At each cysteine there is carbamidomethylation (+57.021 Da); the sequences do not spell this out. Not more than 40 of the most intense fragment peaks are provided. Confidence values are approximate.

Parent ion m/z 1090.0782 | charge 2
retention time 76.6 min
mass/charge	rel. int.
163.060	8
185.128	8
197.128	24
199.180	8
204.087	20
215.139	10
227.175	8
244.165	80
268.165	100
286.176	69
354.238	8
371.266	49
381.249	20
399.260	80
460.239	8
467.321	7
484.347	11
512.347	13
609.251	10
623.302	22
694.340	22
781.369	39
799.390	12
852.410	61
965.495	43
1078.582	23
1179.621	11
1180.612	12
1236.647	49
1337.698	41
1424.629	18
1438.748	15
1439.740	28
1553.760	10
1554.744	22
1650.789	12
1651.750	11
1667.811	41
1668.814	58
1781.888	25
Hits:
1. LTALINDTTGTLIASAYTDPK, probability 99%
Elemental formula: C96H159N23O34 | Monoisotopic mass: 2178.1420 Da | Precursor mass error: -0.1 ppm | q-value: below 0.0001 | Protein match: Phosphotransferase (SMACR_05818, A0A8S8ZJH6) | Location: 236-256 | Measured neutral mass: 2178.142 Da | Order not shown by the fragments: L1-T2, T18-D19, P20-K21
Fragment annotation: y2 244.17, y4 460.24, y5 623.30, y6 694.34, y7 781.37, y8 852.41, y9 965.50, y10 1078.58, y11 1179.62, y12 1236.65, y13 1337.70, y14 1438.75, y15 1553.76, y16 1667.81, b2 215.14, b3 286.18, b4 399.26, b5 512.35, y16-NH3 1650.79, b2-H2O 197.13, b3-H2O 268.17, b4-H2O 381.25, a4 371.27, a5 484.35, int(AL) 185.13, int(LI-CO) 199.18, int(LI) 227.18, y16 M+1 1668.81

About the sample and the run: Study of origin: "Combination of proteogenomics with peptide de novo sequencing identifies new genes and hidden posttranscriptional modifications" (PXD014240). Species sampled: Sordaria macrospora. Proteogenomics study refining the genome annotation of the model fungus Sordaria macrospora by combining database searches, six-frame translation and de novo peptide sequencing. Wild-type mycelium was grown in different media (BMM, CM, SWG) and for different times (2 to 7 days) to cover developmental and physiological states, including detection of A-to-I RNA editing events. Sample conditions: strain: R19027 (wild type); genotype: wild type; genome: PRJNA391581; material: mycelium; time: 7 days; medium: BMM liquid medium; method: trypsin digestion, pH 8. Digested with trypsin.